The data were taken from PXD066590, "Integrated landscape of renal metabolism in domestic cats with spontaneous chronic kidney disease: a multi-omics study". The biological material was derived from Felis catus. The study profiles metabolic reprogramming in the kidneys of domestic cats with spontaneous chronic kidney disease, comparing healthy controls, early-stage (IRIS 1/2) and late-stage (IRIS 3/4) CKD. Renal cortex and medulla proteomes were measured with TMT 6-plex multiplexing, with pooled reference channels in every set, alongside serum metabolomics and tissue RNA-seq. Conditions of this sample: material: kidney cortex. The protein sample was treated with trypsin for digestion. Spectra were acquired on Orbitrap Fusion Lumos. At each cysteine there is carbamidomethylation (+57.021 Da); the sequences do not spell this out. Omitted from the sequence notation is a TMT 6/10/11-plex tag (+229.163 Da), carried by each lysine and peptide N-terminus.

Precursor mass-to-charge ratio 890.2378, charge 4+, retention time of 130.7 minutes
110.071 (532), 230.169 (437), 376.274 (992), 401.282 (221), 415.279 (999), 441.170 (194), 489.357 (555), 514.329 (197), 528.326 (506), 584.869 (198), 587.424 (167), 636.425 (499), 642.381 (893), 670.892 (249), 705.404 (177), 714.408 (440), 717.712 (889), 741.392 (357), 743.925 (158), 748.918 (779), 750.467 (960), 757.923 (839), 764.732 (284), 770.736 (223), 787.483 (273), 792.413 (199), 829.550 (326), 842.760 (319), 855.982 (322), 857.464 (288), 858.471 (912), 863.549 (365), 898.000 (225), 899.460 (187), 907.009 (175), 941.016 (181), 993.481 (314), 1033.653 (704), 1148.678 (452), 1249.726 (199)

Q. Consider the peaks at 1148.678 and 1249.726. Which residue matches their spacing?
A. gap=101.048; residue=threonine (T); residue mass=101.048

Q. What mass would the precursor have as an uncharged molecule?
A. 3556.922 Da, found by subtracting 1.00728 from the m/z and multiplying the difference by 4.

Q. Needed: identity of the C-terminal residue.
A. K, lysine.

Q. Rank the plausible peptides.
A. KIEPELDGSSPVTSHDASTN(deam)GLINFIK [99%]

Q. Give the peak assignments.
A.
110.071	Imm-H
230.169	intact tag
376.274	y1
415.279	b3++
441.170	int(TSHD)
489.357	y2
528.326	b5++
584.869	b6++
587.424	b1
636.425	y3
642.381	b7++
670.892	b8++
705.404	b9-H2O++
714.408	b9++
717.712	b16+++
741.392	b17+++
748.918	b10-H2O++
750.467	y4
757.923	b10++
829.550	b3
855.982	b12++
863.549	y5
898.000	b13-NH3++
941.016	b14-H2O++
1033.653	y7
1148.678	y8
1249.726	y9

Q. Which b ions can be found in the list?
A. b1, b3, b5, b6, b7, b8, b9, b10, b12, b16 and b17.